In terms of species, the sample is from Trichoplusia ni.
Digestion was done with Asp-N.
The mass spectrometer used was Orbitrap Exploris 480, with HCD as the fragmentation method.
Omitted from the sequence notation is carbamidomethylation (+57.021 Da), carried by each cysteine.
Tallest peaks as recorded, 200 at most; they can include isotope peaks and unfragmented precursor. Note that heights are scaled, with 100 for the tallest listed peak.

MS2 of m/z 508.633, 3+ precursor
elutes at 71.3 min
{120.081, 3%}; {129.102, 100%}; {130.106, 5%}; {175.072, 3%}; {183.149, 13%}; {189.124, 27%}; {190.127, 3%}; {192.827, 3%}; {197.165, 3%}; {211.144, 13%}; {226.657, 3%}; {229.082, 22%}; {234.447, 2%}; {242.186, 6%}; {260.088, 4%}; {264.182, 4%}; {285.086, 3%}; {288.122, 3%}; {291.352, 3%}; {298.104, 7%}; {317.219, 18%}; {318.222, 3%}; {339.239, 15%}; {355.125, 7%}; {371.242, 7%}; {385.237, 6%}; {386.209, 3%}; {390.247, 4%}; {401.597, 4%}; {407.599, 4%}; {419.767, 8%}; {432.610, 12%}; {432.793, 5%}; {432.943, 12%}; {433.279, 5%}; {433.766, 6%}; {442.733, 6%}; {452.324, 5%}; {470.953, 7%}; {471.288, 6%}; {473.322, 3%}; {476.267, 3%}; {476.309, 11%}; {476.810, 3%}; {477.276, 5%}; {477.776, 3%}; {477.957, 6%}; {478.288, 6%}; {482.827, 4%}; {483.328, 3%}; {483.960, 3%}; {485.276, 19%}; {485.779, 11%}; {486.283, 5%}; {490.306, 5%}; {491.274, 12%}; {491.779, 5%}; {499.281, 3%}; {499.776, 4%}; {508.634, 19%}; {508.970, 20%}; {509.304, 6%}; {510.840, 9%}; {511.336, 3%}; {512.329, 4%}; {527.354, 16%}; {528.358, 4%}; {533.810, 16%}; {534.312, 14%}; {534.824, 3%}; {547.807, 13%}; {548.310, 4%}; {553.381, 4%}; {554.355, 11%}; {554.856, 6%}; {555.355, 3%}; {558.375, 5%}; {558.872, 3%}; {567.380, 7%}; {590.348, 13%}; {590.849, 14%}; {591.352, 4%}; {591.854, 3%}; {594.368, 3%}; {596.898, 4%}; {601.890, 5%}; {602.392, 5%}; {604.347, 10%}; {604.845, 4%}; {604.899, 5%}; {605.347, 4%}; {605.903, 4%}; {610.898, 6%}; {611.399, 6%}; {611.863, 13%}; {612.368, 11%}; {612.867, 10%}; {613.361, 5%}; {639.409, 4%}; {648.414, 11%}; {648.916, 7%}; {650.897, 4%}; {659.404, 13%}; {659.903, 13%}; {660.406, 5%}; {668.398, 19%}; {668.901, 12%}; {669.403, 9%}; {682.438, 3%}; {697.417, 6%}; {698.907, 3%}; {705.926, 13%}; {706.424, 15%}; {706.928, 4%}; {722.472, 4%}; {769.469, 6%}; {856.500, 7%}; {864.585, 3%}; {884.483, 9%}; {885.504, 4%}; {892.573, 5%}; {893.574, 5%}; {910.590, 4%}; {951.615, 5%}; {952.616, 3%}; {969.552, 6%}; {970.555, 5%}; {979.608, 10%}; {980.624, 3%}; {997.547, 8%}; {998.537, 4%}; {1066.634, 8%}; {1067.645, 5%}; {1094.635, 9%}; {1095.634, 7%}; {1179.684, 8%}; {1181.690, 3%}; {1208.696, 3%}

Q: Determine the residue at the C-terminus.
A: It is glycine (G).

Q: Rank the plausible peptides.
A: (ac)-ADSGLKRNIPIKLG (prob. 0.99)

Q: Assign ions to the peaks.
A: 189.124 is y2; 317.219 is y3; 527.354 is y5; 264.182 is y5^2; 910.590 is y8; 604.899 is y11^2; 648.414 is y12^2; 432.610 is y12^3; 705.926 is y13^2; 470.953 is y13^3; 229.082 is b2; 442.733 is b8^2; 997.547 is b9; 499.281 is b9^2; 547.807 is b10^2; 604.347 is b11^2; 668.398 is b12^2; 639.409 is y12-18^2; 697.417 is y13-17^2; 298.104 is b3-18; 355.125 is b4-18; 288.122 is a3; 969.552 is a9; 508.634 is p^3; 260.088 is internal DSG; 339.239 is internal PIK; 452.324 is internal IPIK; 512.329 is internal LKRN; 190.127 is y2+i; 318.222 is y3+i; 432.943 is y12^3+i; 433.279 is y12^3+2i; 471.288 is y13^3+i; 508.970 is p^3+i; 509.304 is p^3+2i; 528.358 is y5+i; 548.310 is b10^2+i; 604.845 is b11^2+i; 605.347 is b11^2+2i; 648.916 is y12^2+i; 668.901 is b12^2+i; 669.403 is b12^2+2i; 706.424 is y13^2+i; 706.928 is y13^2+2i; 970.555 is a9+i